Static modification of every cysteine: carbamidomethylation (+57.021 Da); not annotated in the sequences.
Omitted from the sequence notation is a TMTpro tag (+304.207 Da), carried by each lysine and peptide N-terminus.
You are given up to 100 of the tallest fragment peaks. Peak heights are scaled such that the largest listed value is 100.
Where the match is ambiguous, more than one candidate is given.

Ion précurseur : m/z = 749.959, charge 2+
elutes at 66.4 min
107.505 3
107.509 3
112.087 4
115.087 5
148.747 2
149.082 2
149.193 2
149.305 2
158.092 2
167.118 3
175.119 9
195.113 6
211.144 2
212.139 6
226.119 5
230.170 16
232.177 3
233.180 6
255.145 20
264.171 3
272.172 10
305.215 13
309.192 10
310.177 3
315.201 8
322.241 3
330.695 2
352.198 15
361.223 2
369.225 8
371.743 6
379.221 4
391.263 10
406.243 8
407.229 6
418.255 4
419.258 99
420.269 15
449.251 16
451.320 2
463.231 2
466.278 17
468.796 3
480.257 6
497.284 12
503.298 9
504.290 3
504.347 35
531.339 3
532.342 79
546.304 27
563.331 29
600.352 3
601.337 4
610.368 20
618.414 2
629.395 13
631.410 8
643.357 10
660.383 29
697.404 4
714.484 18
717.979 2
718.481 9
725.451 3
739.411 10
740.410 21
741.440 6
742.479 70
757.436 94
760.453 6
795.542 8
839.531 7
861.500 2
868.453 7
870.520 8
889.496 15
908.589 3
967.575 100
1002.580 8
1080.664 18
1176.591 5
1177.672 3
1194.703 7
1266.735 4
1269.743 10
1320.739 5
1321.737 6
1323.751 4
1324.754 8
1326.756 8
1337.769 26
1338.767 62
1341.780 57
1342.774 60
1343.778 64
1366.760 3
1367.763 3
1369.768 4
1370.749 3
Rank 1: NLPLPPPPPPR
Assignment confidence: 99%
Also possible: none
Modifications: only the fixed ones; Molecular formula: C65[13C]7H116N16[15N]2O16; Explained intensity: 57%; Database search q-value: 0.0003; Source protein: Heterogeneous nuclear ribonucleoprotein K (HNRNPK, P61978); Protein positions: 306-316; Taxon: Homo sapiens; Order not fixed by the main ion series: none
Peaks accounted for: y1 at 175.119 | y2 at 272.172 | y3 at 369.225 | y4 at 466.278 | y5 at 563.331 | y6 at 660.383 | y6^2+ at 330.695 | y7 at 757.436 | y7^2+ at 379.221 | y8 at 870.520 | y9 at 967.575 | y10 at 1080.664 | b1 at 419.258 | b2 at 532.342 | b3 at 629.395 | b4 at 742.479 | b5 at 839.531 | y1-17 at 158.092 | y2-17 at 255.145 | y3-17 at 352.198 | y4-17 at 449.251 | y5-17 at 546.304 | y6-17 at 643.357 | y7-17 at 740.410 | b4-17 at 725.451 | a1 at 391.263 | a2 at 504.347 | a4 at 714.484 | parent-17^2+ at 741.440 | PP-28 internal at 167.118 | PP internal at 195.113 | LP internal at 211.144 | immonium R-17 at 112.087 | intact tag at 305.215
Apparently also in the isolation window: NLVEELPQPR, 2+, precursor 749.93. Ions: y4 at 497.284 | y5 at 610.368 | b3 at 631.410 | y6 at 739.411 | b4 at 760.453 | y7 at 868.453 | b5 at 889.496 | b6 at 1002.580

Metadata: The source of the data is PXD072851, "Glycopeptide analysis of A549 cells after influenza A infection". The enzyme used for digestion was trypsin. Fragmentation technique: HCD.